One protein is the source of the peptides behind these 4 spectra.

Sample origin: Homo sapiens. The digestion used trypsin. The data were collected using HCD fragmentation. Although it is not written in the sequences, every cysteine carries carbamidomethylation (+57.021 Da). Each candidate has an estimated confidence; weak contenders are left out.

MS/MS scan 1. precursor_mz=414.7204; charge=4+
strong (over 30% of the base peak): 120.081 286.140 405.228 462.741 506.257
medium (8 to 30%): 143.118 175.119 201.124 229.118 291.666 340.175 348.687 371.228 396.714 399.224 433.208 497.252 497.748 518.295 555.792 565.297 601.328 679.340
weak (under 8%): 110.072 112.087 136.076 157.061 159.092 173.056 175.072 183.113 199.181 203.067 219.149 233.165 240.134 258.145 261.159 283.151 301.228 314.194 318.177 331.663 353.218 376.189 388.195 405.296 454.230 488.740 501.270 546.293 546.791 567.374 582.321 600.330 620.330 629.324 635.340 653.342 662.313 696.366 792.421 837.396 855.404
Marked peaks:
mz,ion
175.119,y1
582.321,y5
291.666,y5++
696.366,y6
348.687,y6++
405.228,y7++
462.741,y8++
506.257,y9++
555.792,y10++
629.324,y11++
229.118,b2
286.140,b3
399.224,b4
546.293,b5
314.194,y2-NH3
565.297,y5-NH3
283.151,y5-NH3++
679.340,y6-NH3
340.175,y6-NH3++
792.421,y7-NH3
396.714,y7-NH3++
454.230,y8-NH3++
497.252,y9-H2O++
497.748,y9-NH3++
546.791,y10-H2O++
201.124,a2
258.145,a3
371.228,a4
518.295,a5
173.056,DG internal
175.072,SD-CO internal
203.067,SD internal
233.165,LF-CO internal
261.159,LF internal
433.208,DGLF internal
110.072,immonium H
112.087,immonium R-NH3
120.081,immonium F
Interpretation: LDGLFVSDLNGGHRR
Match confidence: 99%

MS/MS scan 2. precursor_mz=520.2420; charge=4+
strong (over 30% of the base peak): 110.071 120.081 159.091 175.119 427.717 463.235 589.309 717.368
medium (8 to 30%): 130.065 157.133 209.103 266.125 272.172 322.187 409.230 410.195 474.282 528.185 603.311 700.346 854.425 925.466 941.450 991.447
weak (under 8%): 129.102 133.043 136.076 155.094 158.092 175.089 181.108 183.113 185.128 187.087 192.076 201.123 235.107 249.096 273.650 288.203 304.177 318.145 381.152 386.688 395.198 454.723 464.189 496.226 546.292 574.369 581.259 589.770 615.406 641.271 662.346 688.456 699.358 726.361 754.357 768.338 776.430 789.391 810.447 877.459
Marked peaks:
mz,ion
175.119,y1
272.172,y2
409.230,y3
546.292,y4
273.650,y4++
603.311,y5
789.391,y6
395.198,y6++
991.447,y8
496.226,y8++
528.185,b4
641.271,b5
754.357,b6
158.092,y1-NH3
386.688,y6-NH3++
464.189,b4-CH4SO
726.361,a6
381.152,NEH internal
110.071,immonium H
120.081,immonium F
159.091,immonium W
Interpretation: M[+15.9949]NEHLLFWSDWGHHPR
Match confidence: 99%

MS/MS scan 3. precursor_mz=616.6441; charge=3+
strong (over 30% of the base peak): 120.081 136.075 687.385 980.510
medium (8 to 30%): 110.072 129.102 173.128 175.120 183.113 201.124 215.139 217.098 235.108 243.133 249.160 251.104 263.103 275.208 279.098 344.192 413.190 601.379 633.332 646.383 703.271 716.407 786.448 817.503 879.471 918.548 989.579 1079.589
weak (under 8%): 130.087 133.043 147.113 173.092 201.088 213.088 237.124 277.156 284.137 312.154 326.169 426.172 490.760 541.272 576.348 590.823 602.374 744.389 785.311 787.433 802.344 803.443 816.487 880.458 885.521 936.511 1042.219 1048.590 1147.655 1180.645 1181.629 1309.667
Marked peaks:
mz,ion
147.113,y1
601.379,y5
716.407,y6
879.471,y7
980.510,y8
490.760,y8++
1079.589,y9
1180.645,y10
590.823,y10++
1309.667,y11
263.103,b2
426.172,b3
129.102,y1-H2O
130.087,y1-NH3
235.108,a2
173.128,TV-CO internal
183.113,TV-H2O internal
201.124,TV internal
215.139,IE-CO internal
243.133,IE internal
249.160,YI-CO internal
251.104,DY-CO internal
277.156,YI internal
279.098,DY internal
120.081,immonium F
136.075,immonium Y
Interpretation: FDYIETVTYDGIQRK
Match confidence: 99%

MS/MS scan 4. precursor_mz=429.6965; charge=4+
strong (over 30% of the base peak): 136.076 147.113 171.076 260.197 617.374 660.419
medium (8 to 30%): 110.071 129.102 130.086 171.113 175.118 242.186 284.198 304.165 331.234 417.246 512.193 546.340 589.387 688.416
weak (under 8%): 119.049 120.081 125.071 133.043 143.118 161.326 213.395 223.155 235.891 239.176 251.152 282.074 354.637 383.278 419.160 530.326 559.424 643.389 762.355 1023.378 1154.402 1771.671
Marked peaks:
mz,ion
175.118,y1
304.165,y2
417.246,y3
530.326,y4
251.152,b2
354.637,b5++
419.160,b6++
1023.378,b8
512.193,b8++
223.155,a2
110.071,immonium H
133.043,immonium C(cam)
136.076,immonium Y
Interpretation: HLCHCEEGYILER
Match confidence: 99%

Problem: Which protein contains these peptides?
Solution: Low-density lipoprotein receptor-related protein 2 (LRP2, P98164).